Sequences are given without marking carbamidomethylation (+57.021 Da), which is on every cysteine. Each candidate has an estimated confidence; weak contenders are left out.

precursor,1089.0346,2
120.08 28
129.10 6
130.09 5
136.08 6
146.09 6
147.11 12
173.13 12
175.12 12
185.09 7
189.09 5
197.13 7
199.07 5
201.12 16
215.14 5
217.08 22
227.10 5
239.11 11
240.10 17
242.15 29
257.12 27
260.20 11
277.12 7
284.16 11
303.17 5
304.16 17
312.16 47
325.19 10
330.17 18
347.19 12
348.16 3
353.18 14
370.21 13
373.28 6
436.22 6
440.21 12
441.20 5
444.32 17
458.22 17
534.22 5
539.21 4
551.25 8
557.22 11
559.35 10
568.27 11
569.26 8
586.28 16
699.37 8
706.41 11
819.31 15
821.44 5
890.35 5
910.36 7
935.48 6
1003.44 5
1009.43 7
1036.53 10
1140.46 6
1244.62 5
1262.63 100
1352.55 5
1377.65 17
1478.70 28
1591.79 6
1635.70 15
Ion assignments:
147.11,y1 +K
260.20,y2 +L
373.28,y3 +L
444.32,y4 +A
559.35,y5 +D
706.41,y6 +F
821.44,y7 +D
935.48,y8 +N
1036.53,y9 +T
1262.63,y11 +PE
1377.65,y12 +D
1478.70,y13 +T
1591.79,y14 +L
217.08,b2 +DT
330.17,b3 +I
458.22,b4 +Q
586.28,b5 +Q
699.37,b6 +L
129.10,y1-H2O
130.09,y1-NH3
1244.62,y11-H2O
199.07,b2-H2O
312.16,b3-H2O
440.21,b4-H2O
441.20,b4-NH3
568.27,b5-H2O
189.09,a2
197.13,int(TI-H2O)
215.14,int(TI)
227.10,int(PE)
242.15,int(IQ)
257.12,int(QQ)
370.21,int(IQQ)
557.22,int(PETND)
120.08,imm(F)
Proposed peptide: DTIQQLTDPETNDFDALLK
Certainty: firm
Other candidates: none in contention
Calculated monoisotopic mass: 2176.0536 Da
Error: +0.5 ppm
Order not fixed by the main ion series: D1-T2, P9-E10

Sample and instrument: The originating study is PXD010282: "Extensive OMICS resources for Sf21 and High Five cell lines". Species in the dataset: Spodoptera frugiperda and Trichoplusia ni. Sample details: strain: Sf21; material: cells; extract: tryptic peptides, high pH reversed-phase prefractionated; method: MaxQuant Andromeda peak list, HCD FTMS. Digested with trypsin. The peak lists were processed by MaxQuant, which moves fragments of known charge to their 1+ m/z.